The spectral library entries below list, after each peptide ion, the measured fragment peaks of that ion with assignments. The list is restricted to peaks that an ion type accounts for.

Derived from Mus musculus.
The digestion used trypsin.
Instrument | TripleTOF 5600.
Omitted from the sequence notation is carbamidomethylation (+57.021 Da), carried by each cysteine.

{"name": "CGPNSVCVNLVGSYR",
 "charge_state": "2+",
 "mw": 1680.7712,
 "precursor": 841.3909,
 "peaks": {"407.210": [4, "y3-H2O"], "429.156": [9, "b4"], "482.245": [24, "y4"], "581.310": [11, "y5"], "597.242": [15, "b6-H2O"], "694.397": [20, "y6"], "724.351": [7, "y13-NH3++"], "732.867": [20, "y13++"], "752.363": [9, "y14-H2O++"], "808.430": [27, "y7"], "857.320": [3, "b8-NH3"], "874.362": [15, "b8"], "907.511": [20, "y8"], "1067.524": [100, "y9"], "1149.596": [5, "y10-NH3"], "1166.608": [37, "y10"], "1200.555": [11, "b11"], "1253.644": [33, "y11"], "1257.551": [4, "b12"], "1367.663": [11, "y12"], "1464.758": [9, "y13"]}}
Estimated probability: 99%